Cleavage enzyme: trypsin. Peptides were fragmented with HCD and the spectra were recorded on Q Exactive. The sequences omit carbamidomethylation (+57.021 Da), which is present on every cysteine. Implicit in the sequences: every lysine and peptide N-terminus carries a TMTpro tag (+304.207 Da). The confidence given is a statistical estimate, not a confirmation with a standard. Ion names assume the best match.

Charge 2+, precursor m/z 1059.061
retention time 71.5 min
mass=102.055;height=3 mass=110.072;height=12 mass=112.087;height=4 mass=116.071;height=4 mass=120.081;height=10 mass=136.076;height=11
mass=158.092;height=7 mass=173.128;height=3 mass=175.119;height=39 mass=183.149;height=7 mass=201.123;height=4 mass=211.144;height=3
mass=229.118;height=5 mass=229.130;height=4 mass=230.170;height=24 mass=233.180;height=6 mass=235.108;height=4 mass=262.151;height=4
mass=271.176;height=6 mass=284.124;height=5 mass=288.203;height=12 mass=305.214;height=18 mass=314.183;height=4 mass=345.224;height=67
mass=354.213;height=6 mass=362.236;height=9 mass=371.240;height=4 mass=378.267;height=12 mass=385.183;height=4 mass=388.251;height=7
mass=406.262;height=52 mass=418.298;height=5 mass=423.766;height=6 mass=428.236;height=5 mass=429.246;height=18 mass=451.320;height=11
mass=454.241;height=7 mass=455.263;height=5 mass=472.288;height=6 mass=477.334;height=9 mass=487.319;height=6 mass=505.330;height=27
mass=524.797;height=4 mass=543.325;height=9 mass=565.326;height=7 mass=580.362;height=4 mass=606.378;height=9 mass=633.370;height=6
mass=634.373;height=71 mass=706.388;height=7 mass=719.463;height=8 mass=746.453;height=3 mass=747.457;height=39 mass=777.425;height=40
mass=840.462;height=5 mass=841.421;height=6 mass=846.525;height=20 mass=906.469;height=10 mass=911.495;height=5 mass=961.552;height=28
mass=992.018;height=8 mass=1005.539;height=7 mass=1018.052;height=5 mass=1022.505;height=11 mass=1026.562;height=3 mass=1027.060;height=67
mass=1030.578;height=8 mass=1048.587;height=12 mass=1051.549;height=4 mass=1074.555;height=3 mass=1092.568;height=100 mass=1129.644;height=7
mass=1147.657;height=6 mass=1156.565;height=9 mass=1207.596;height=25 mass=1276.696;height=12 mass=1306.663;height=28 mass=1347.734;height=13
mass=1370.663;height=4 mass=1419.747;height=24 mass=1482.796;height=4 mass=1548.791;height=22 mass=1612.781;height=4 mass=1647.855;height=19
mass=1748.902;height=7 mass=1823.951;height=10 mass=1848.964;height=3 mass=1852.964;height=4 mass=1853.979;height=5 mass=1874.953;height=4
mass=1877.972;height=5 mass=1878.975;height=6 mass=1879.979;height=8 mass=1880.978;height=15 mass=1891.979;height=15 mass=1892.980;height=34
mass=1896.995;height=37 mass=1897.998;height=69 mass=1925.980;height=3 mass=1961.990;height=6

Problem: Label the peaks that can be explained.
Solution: {"E immonium": 102.06, "R-NH3 immonium": 112.09, "Y immonium": 136.08, "y1-NH3": 158.09, "y1": 175.12, "y2-NH3": 271.18, "y2": 288.20, "tag ion": 305.21, "y3-CH4SO": 371.24, "a1": 378.27, "b1": 406.26, "y4-CH4SO": 472.29, "a2": 477.33, "b2-H2O": 487.32, "b2": 505.33, "y5-CH4SO": 543.33, "a3": 606.38, "b3": 634.37, "y6-CH4SO": 706.39, "a4": 719.46, "b4": 747.46, "y7-CH4SO": 777.43, "y7": 841.42, "b5": 846.53, "y8-CH4SO": 906.47, "b6": 961.55, "y9-CH4SO": 1005.54, "parent-CH4SO++": 1027.06, "b7-H2O": 1030.58, "b7": 1048.59, "y10-CH4SO": 1092.57, "b8-H2O": 1129.64, "b8": 1147.66, "y10": 1156.57, "y11-CH4SO": 1207.60, "b9": 1276.70, "y12-CH4SO": 1306.66, "b10": 1347.73, "y12": 1370.66, "y13-CH4SO": 1419.75, "y14-CH4SO": 1548.79, "y14": 1612.78, "y15-CH4SO": 1647.86}

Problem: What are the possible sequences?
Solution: TVEIVDSVEAYATM(+15.99)LR
Conf.: firm, 99%

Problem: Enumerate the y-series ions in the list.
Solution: y1, y2, y7, y10, y12 and y14.

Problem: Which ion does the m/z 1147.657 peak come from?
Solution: Peak at m/z 1147.657, assigned b8: the first 8 residues (TVEIVDSV), charge 1+.

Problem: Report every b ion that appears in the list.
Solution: b1, b2, b3, b4, b5, b6, b7, b8, b9 and b10.

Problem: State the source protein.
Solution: Phosphoglucomutase-1 (PGM1, P36871), residues 185 to 200.